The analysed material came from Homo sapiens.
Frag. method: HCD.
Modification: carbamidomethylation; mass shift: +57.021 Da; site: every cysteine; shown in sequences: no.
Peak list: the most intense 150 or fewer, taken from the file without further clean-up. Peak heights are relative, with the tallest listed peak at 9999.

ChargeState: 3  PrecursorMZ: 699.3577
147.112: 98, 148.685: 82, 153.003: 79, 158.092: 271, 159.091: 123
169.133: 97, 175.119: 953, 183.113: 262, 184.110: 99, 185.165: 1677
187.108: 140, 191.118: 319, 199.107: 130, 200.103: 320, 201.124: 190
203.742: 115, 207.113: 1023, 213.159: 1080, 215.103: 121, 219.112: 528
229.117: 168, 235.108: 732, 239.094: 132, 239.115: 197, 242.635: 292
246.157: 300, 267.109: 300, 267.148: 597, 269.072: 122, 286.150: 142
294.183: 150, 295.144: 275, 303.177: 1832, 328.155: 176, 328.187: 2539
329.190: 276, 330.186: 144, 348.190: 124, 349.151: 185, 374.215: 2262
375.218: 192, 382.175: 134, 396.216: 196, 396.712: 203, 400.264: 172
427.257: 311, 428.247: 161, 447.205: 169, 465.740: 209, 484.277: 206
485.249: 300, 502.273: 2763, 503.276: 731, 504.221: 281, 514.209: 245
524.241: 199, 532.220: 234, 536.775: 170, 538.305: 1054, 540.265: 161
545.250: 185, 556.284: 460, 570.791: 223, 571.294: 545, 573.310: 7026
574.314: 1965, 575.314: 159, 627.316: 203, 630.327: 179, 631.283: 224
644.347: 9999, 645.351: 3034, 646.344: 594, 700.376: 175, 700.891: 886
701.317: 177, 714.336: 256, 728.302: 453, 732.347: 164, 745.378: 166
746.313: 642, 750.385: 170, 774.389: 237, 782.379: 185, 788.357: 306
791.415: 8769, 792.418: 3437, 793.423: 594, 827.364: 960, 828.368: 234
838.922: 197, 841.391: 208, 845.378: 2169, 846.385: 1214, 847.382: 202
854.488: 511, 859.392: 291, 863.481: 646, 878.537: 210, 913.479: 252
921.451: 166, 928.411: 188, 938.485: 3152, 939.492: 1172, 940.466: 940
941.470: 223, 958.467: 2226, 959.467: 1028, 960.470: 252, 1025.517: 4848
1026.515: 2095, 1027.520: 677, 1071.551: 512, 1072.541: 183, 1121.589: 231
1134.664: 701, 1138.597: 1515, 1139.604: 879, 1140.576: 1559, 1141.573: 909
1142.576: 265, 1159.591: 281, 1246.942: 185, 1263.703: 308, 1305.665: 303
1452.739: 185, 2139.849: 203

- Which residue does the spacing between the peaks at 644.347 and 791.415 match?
  The distance between the peaks is 147.068, which fits the residue mass of phenylalanine (F), 147.068.

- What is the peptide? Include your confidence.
  VLDVGCGSGILSFFAAQAGAR
Match probability: 99%
Other candidates: none

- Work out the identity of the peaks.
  {"158.09": "y1-NH3", "175.12": "y1", "183.11": "int(LS-H2O)", "185.17": "a2", "187.11": "int(DV-CO)", "191.12": "int(FA-CO)", "200.10": "int(AQ)", "201.12": "int(LS)", "207.11": "int(SF-CO)", "213.16": "b2", "215.10": "int(DV)", "219.11": "int(FA)", "229.12": "int(LD)", "235.11": "int(SF)", "246.16": "y2", "267.15": "int(FF-CO)", "286.15": "y3-NH3", "295.14": "int(FF)", "303.18": "y3", "328.19": "b3", "329.19": "b3 M+1", "348.19": "int(LSF)", "374.22": "y4", "375.22": "y4 M+1", "382.18": "int(SFF)", "396.22": "y8^2", "427.26": "b4", "484.28": "b5", "485.25": "y5-NH3", "502.27": "y5", "503.28": "y5 M+1", "556.28": "y6-NH3", "573.31": "y6", "574.31": "y6 M+1", "575.31": "y6 M+2", "627.32": "y7-NH3", "644.35": "y7", "645.35": "y7 M+1", "646.34": "y13-NH3^2", "774.39": "y8-NH3", "788.36": "b8", "791.42": "y8", "792.42": "y8 M+1", "793.42": "y8 M+2", "827.36": "b9-H2O", "828.37": "b9-H2O M+1", "845.38": "b9", "846.39": "b9 M+1", "847.38": "b9 M+2", "921.45": "y9-NH3", "938.49": "y9", "939.49": "y9 M+1", "940.47": "b10-H2O", "941.47": "b10-H2O M+1", "958.47": "b10", "959.47": "b10 M+1", "960.47": "b10 M+2", "1025.52": "y10", "1026.52": "y10 M+1", "1027.52": "y10 M+2", "1071.55": "b11", "1138.60": "y11", "1139.60": "y11 M+1", "1140.58": "b12-H2O", "1141.57": "b12-H2O M+1", "1142.58": "b12-H2O M+2", "1305.67": "b13"}

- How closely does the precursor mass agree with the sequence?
  The m/z calculates to 699.3580, so the error is -0.4 ppm.

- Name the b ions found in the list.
  b2, b3, b4, b5, b8, b9, b10, b11 and b13.

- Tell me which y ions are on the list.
  y1, y2, y3, y4, y5, y6, y7, y8, y9, y10 and y11.